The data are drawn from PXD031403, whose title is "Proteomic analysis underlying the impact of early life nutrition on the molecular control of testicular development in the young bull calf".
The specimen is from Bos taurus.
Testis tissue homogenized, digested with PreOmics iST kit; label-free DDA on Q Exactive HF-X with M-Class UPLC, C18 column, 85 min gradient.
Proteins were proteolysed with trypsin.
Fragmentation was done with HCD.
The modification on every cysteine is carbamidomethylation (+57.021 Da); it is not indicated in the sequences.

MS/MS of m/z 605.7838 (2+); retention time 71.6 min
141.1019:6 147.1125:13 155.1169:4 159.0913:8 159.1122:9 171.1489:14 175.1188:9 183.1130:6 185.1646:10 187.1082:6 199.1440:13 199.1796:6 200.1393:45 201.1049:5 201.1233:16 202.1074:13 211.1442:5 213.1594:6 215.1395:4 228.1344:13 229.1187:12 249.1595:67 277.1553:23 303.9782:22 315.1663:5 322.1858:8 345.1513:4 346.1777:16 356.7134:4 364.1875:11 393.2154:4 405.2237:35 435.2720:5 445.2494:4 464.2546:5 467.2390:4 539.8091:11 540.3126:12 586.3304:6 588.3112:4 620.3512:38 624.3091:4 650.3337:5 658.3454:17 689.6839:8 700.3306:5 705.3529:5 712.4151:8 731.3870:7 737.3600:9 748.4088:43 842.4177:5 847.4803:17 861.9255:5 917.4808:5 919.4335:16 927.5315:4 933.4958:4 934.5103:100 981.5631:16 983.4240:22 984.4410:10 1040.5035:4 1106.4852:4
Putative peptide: NISDMWAM(ox)VK [high]
PTMs: oxidation on M8
Theoretical neutral mass: 1209.5522 Da
Intensity explained: 17%
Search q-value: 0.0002
Source protein: Nuclear pore complex protein Nup93 (NUP93, A5PJZ5)
Residues: 219-228
Protein's organism: Bos taurus
Measured neutral mass: 1209.553 Da
Identified fragments:
y1	147.1125
y3	393.2154
y4	464.2546
y5	650.3337
y8	983.4240
b2	228.1344
b3	315.1663
y5-CH4SO	586.3304
y8-CH4SO	919.4335
a2	200.1393
imm(W)	159.0913